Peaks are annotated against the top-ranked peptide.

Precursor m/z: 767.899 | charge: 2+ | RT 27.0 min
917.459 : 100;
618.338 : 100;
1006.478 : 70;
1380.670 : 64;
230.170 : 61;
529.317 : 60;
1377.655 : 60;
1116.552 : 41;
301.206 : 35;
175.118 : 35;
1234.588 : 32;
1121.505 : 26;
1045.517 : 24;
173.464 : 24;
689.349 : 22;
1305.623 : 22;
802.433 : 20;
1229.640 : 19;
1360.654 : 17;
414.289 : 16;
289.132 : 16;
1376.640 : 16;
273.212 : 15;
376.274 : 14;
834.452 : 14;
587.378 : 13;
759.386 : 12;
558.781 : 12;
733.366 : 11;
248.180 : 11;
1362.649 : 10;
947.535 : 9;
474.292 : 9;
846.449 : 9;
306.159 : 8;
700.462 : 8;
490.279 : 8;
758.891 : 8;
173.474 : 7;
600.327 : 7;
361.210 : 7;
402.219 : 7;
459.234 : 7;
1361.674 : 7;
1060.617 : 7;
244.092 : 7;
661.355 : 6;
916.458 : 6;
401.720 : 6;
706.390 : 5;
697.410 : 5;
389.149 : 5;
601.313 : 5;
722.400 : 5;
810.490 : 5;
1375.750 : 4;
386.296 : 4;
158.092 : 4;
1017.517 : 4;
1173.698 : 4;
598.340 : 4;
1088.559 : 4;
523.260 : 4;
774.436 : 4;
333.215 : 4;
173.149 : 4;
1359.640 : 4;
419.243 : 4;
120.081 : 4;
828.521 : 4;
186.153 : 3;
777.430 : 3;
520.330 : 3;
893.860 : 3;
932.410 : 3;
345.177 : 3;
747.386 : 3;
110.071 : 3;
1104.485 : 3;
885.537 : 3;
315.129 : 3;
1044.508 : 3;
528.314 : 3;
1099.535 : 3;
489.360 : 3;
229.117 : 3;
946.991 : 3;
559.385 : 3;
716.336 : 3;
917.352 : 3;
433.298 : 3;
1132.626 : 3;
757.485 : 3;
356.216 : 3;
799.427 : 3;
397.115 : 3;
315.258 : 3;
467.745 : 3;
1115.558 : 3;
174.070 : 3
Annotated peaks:
* 175.118 = y1 +R
* 306.159 = y2 +M
* 419.243 = y3 +I
* 490.279 = y4 +A
* 618.338 = y5 +Q
* 733.366 = y6 +D
* 846.449 = y7 +I
* 1006.478 = y8 +C[Carbamidomethyl]
* 1121.505 = y9 +D
* 1234.588 = y10 +L
* 301.206 = b1 +[TMT6plex]-A
* 414.289 = b2 +L
* 529.317 = b3 +D
* 689.349 = b4 +C[Carbamidomethyl]
* 802.433 = b5 +I
* 917.459 = b6 +D
* 1045.517 = b7 +Q
* 1116.552 = b8 +A
* 1229.640 = b9 +I
* 158.092 = y1-NH3
* 289.132 = y2-NH3
* 402.219 = y3-NH3
* 601.313 = y5-NH3
* 716.336 = y6-NH3
* 1104.485 = y9-NH3
* 1099.535 = b8-NH3
* 273.212 = a1
* 386.296 = a2
* 661.355 = a4
* 774.436 = a5
* 1017.517 = a7
* 1088.559 = a8
* 758.891 = parent-H2O(2+)
* 759.386 = parent-NH3(2+)
* 229.117 = internal-LD
* 244.092 = internal-DQ
* 315.129 = internal-DQA
* 389.149 = internal-LDC[Carbamidomethyl]
* 230.170 = intact tag
Match: [TMT6plex]-ALDC[Carbamidomethyl]IDQAIMR
Probability: 0.99
Lower-ranked matches: none
Mods: a TMT 6/10/11-plex tag on the N-terminus and carbamidomethylation on C4; Formula: C61[13C]4H112N17[15N]O20S2; Calculated monoisotopic mass: 1533.7846 Da; Share of listed intensity explained: 63%; From protein: Vesicular-fusion protein sec17-like protein (CTHT_0008760, G0S051); Location: 95-105; Taxon: Chaetomium thermophilum
Probably mixed in: [TMT6plex]-MLLLGAGESGK[TMT6plex], 2+, precursor 767.46. Ions: y1 376.274, y2 433.298, b2 474.292, y3 520.330, b3 587.378, b4 700.462, y5 706.390, b5 757.485, y6 777.430, b6 828.521, y7 834.452, b7 885.537, y8 947.535, y9 1060.617, y10 1173.698

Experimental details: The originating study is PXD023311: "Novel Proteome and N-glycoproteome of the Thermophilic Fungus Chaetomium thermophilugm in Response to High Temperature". The sample originates from Thermochaetoides thermophila. Recorded for this sample: strain: CGMCC 3.17990; material: mycelium; medium: CCM medium; time: 3 days growth; temperature: 30, 50 and 55 °C mixed in one TMT set; fraction: 1. The proteins underwent trypsin digestion. The instrument in this experiment was Q Exactive Plus; ions were fragmented by HCD.